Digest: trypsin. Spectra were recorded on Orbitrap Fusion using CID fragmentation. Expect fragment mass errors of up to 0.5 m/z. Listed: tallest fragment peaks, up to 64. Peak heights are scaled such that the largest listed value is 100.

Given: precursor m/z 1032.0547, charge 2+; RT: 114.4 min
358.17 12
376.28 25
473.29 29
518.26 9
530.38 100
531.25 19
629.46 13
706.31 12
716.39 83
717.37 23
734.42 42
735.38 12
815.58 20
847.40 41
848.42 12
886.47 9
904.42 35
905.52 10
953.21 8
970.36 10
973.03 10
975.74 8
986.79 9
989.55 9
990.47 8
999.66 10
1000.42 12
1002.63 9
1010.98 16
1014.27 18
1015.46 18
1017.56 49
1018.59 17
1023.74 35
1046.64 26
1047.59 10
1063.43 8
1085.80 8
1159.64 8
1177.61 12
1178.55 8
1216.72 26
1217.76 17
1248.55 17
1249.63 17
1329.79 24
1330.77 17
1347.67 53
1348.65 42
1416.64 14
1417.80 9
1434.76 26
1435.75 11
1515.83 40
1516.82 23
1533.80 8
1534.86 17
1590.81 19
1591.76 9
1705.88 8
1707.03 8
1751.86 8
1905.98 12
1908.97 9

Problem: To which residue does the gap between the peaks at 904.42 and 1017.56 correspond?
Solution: The step is 113.14; leucine or isoleucine (L/I) has residue mass 113.08 and matches it.

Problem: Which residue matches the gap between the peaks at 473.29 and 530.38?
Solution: Observed difference: 57.09. Matching residue: glycine (G). Residue mass: 57.02.

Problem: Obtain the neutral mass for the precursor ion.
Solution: Multiplying (m/z − 1.00728) by 2 gives a neutral mass of 2062.095 Da.

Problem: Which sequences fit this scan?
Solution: [TMT6plex]-QC[Carbamidomethyl]SELGIC[Carbamidomethyl]AVSVGPK[TMT6plex]
Reliability: confident

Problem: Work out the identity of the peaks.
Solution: b1 = 358.17; y1 = 376.28; y2 = 473.29; b2 = 518.26; y3 = 530.38; y3 13C = 531.25; y4 = 629.46; a4 = 706.31; y5 or b4-H2O = 716.39; b4 = 734.42; b4 13C = 735.38; y6 = 815.58; b5 = 847.40; b5 13C = 848.42; b6-H2O = 886.47; b6 = 904.42; b6 13C = 905.52; a7 = 989.55; b7 = 1017.56; b7 13C = 1018.59; y8 = 1046.64; y8 13C = 1047.59; y9 or b8-H2O = 1159.64; b8 = 1177.61; b8 13C = 1178.55; y10 = 1216.72; y10 13C = 1217.76; b9 = 1248.55; b9 13C = 1249.63; y11 = 1329.79; y11 13C = 1330.77; b10 = 1347.67; b10 13C = 1348.65; b11-H2O = 1416.64; b11-H2O 13C = 1417.80; b11 = 1434.76; b11 13C = 1435.75; b12-H2O = 1515.83; b12-H2O 13C = 1516.82; b12 = 1533.80; b13 = 1590.81; b13 13C = 1591.76; y14 = 1705.88; y14 13C = 1707.03

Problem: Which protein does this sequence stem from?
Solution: Nuclear factor NF-kappa-B p100 subunit (NFKB2, Q00653), residues 113 to 127.

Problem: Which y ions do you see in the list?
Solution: y1, y2, y3, y4, y6, y8, y10, y11 and y14.